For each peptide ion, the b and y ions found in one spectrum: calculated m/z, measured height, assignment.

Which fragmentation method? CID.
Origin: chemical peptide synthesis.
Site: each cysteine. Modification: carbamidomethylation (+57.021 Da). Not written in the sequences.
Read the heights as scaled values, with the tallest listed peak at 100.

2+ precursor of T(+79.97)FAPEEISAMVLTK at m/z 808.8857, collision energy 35
329.090[10] [b2]
361.245[4] [y3]
400.127[38] [b3]
460.313[3] [y4]
591.353[2] [y5]
609.326[40] [y11++]
626.222[1] [b5]
644.844[15] [y12++]
662.391[6] [y6]
718.379[2] [y13++]
749.423[10] [y7]
755.265[3] [b6]
862.507[5] [y8]
868.349[2] [b7]
991.549[2] [y9]
1120.592[1] [y10]
1217.645[100] [y11]
1256.527[3] [b11]
1288.682[4] [y12]
1369.611[1] [b12]

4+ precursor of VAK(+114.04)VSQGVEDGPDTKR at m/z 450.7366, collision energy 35
171.113[5] [b2]
175.119[1] [y1]
202.634[3] [y3++]
256.663[2] [b4++]
300.179[4] [b5++]
308.674[5] [y5++]
337.185[29] [y6++]
339.505[4] [y9+++]
358.512[3] [y10+++]
364.208[9] [b6++]
392.719[3] [b7++]
394.698[8] [y7++]
401.198[7] [y11+++]
404.262[4] [y3]
413.251[7] [b3]
430.209[14] [y12+++]
442.253[12] [b8++]
459.220[23] [y8++]
463.232[4] [y13+++]
506.775[1] [b9++]
508.754[9] [y9++]
512.319[9] [b4]
519.289[2] [y4]
537.265[100] [y10++]
543.945[89] [y14+++]
564.288[6] [b10++]
567.624[30] [y15+++]
592.799[6] [b11++]
599.351[4] [b5]
601.294[7] [y11++]
616.341[2] [y5]
644.810[7] [y12++]
673.363[2] [y6]
694.344[2] [y13++]
698.839[2] [b13++]
727.410[2] [b6]
784.431[2] [b7]

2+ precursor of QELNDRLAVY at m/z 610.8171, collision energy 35
182.081[9] [y1]
258.108[4] [b2]
281.150[21] [y2]
352.187[1] [y3]
371.193[3] [b3]
435.227[1] [b7++]
465.271[3] [y4]
470.746[27] [b8++]
482.267[1] [y8++]
485.235[2] [b4]
520.280[100] [b9++]
600.262[1] [b5]
621.372[7] [y5]
736.399[4] [y6]
756.363[3] [b6]
850.442[7] [y7]
869.448[5] [b7]
940.485[25] [b8]
963.526[11] [y8]
1039.553[6] [b9]

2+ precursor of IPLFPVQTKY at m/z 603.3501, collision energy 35
182.081[3] [y1]
211.144[10] [b2]
310.176[5] [y2]
324.228[7] [b3]
368.205[4] [y6++]
411.224[3] [y3]
441.740[3] [y7++]
471.297[18] [b4]
498.282[4] [y8++]
512.813[14] [b9++]
539.282[4] [y4]
546.808[100] [y9++]
568.349[2] [b5]
638.351[1] [y5]
667.418[5] [b6]
735.404[61] [y6]
795.476[10] [b7]
882.472[26] [y7]
896.524[12] [b8]
995.556[19] [y8]
1024.619[7] [b9]
1092.609[6] [y9]

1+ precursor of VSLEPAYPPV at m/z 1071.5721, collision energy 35
312.192[5] [y3]
429.234[2] [b4]
475.255[3] [y4]
597.324[1] [b6]
643.345[25] [y6]
760.388[100] [b7]
772.388[3] [y7]
857.440[9] [b8]
885.472[1] [y8]
954.493[11] [b9]
972.504[6] [y9]